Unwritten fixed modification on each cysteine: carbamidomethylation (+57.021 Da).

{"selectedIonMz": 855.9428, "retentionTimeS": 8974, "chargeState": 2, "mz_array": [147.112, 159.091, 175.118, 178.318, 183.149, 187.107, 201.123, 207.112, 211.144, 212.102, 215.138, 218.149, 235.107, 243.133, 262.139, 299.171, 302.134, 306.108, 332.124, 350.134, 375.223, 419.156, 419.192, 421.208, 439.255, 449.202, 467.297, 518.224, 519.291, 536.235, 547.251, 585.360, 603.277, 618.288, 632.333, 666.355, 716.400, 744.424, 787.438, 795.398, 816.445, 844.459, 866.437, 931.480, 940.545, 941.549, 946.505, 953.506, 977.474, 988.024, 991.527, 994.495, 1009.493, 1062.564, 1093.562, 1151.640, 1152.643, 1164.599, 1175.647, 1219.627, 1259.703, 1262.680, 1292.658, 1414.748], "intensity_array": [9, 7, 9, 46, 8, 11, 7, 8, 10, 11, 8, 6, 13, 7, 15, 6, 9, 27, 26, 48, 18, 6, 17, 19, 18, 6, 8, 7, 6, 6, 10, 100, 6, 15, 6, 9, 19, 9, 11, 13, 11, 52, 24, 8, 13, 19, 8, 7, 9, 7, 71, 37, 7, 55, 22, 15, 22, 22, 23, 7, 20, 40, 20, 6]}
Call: FSDVSLAFGAMPLLDK (0.99)
Theoretical neutral mass: 1709.8698 Da
Error: +0.7 ppm
Share of listed intensity explained: 55%
Residues the ladder does not order: F1-S2, P12-L13
Assigned peaks: 147.112 y_1+ | 262.139 y_2+ | 375.223 y_3+ | 585.360 y_5+ | 716.400 y_6+ | 787.438 y_7+ | 844.459 y_8+ | 991.527 y_9+ | 1062.564 y_10+ | 1175.647 y_11+ | 1262.680 y_12+ | 235.107 b_2+ | 350.134 b_3+ | 449.202 b_4+ | 536.235 b_5+ | 332.124 b_3-H2O+ | 518.224 b_5-H2O+ | 977.474 b_10-H2O+ | 207.112 a_2+ | 421.208 a_4+ | 183.149 int. PL-CO | 187.107 int. VS | 201.123 int. SL | 211.144 int. PL | 302.134 int. SDV | 439.255 int. PLLD
Likely interfering peptide: APAKVPVSVMGLDFPNPVGLAAGLDK, 3+, precursor 855.14. Ions: 467.297 b_5+ | 744.424 y_8+ | 940.545 y_10+ | 1151.640 y_12+

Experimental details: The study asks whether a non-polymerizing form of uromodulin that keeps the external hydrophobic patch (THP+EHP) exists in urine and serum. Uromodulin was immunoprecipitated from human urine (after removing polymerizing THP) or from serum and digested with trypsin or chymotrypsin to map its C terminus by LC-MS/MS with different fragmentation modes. The sample: organism: Homo sapiens; method: Orbitrap Fusion Lumos, trypsin digest, EThcD. Cleaved with trypsin. The spectra were recorded with HCD fragmentation.